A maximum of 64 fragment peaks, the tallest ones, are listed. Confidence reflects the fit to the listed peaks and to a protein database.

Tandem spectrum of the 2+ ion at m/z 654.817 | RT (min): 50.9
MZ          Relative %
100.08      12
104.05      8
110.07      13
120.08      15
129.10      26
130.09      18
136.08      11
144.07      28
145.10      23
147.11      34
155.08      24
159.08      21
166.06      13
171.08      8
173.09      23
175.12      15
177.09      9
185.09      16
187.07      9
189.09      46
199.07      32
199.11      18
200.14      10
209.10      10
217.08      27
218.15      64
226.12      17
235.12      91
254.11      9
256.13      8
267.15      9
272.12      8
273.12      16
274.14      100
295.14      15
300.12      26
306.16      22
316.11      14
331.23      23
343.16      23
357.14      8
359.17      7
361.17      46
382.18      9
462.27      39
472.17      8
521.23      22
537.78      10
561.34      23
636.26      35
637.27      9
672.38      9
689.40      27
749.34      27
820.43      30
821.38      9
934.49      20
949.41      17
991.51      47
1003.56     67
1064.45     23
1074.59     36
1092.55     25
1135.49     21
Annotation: y2 (218.15), y9 (991.51), a2 (189.09), y4 (462.27), y1 (147.11), b2-H2O (199.07), y6 (689.40), b2 (217.08), y1-H2O (129.10), b3-H2O (300.12), y10 (1092.55), y3 (331.23), y5 (561.34), y8 (934.49), y1-NH3 (130.09), internal-TGN (273.12), y10-H2O^2 (537.78), y2-H2O (200.14), y6-NH3 (672.38), immonium M (104.05), b4-H2O (357.14), b5-NH3 (472.17), internal-MQV (359.17)
Match: DTTGNMQVMIAK
Conf.: confident, 99%
Molecular formula: C53H93N15O19S2; Explained intensity: 37%; Bonds covered: 9 of 11; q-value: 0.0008; Measured neutral mass: 1307.619 Da; Order not shown by the fragments: D1-T2, N5-M6

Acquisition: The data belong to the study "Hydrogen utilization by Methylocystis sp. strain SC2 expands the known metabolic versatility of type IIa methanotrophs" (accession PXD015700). The sample under study is from Methylocystis hydrogenophila. The sample: strain: SC2; material: cells. Proteolysis was carried out with trypsin. Tandem mass spectra were obtained on Q Exactive.